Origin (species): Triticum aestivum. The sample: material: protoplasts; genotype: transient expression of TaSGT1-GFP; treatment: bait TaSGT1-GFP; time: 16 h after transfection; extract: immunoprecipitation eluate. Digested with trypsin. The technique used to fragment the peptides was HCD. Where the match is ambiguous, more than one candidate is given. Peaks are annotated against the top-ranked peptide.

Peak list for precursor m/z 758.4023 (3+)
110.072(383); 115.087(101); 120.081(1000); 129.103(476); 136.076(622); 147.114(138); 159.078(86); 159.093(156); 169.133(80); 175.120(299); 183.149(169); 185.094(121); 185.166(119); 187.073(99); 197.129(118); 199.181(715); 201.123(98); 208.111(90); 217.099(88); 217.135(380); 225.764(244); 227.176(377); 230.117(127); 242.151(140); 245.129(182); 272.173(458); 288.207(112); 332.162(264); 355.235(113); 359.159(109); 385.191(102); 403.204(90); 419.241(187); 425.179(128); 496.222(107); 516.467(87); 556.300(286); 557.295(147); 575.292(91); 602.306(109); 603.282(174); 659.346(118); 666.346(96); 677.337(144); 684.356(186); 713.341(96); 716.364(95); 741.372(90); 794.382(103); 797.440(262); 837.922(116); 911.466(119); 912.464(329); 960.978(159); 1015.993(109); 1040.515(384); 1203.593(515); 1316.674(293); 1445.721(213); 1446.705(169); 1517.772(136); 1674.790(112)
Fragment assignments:
m/z 175.12: y1
m/z 272.17: y2
m/z 419.24: y3
m/z 556.30: y4
m/z 684.36: y5
m/z 797.44: y6
m/z 912.46: y7
m/z 1040.52: y8
m/z 1203.59: y9
m/z 602.31: y9^2
m/z 1316.67: y10
m/z 1445.72: y11
m/z 837.92: y14^2
m/z 911.47: y15^2
m/z 227.18: b2
m/z 355.24: b3
m/z 199.18: a2
m/z 159.08: internal SA
m/z 217.14: internal PF-CO
m/z 242.15: internal LQ
m/z 245.13: internal PF
m/z 332.16: internal PFS
m/z 359.16: internal SAAE
m/z 603.28: internal PFSAAE
m/z 110.07: imm(H)
m/z 120.08: imm(F)
m/z 136.08: imm(Y)
Leading candidate: LLQPFSAAELYQDLQHFPR (good)
Modified residues: none | Calculated monoisotopic mass: 2272.1641 Da | Precursor mass error: +9.2 ppm | Bond coverage: 15 of 18